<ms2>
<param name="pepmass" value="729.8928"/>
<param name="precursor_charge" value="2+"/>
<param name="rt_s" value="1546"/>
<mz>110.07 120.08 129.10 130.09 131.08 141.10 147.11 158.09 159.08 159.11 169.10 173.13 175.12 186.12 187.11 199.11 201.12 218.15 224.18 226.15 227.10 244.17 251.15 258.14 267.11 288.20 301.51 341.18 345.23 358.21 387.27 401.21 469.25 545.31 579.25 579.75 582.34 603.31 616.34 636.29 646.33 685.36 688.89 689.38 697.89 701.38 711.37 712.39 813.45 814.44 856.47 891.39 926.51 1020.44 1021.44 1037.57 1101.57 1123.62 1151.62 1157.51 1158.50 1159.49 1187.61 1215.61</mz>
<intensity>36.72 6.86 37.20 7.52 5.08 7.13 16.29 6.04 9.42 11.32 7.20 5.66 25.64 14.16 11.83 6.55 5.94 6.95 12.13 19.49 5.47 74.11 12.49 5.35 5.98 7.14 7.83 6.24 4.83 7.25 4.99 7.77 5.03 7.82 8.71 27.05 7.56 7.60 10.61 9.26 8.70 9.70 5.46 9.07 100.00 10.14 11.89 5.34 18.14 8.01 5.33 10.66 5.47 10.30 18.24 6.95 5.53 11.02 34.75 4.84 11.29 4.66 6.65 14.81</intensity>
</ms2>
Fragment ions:
m/z 147.11: y1
m/z 244.17: y2
m/z 358.21: y3
m/z 603.31: y6
m/z 813.45: y8
m/z 159.08: b2
m/z 646.33: b6
m/z 856.47: b8
m/z 1101.57: b11
m/z 1215.61: b12
m/z 129.10: y1-H2O
m/z 130.09: y1-NH3
m/z 226.15: y2-H2O
m/z 341.18: y3-NH3
m/z 469.25: b5-CH4SO
m/z 582.34: b6-CH4SO
m/z 1037.57: b11-CH4SO
m/z 1151.62: b12-CH4SO
m/z 131.08: a2
m/z 697.89: precursor-CH4SO^2+
Proposed peptide: SAAM[Oxidation]RIPITGSNPK
Match probability: 99%
Also possible: -
PTMs: oxidation on M4
Calculated monoisotopic mass: 1457.7660 Da
Explained intensity: 48%
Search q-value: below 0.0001
Order not fixed by the main ion series: S1-A2, A3-I6, P7-I8, T9-S11

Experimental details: Taxonomy: Streptomyces peucetius subsp. caesius. The protease used was trypsin. Fragment spectra were generated by HCD and measured on Q Exactive HF.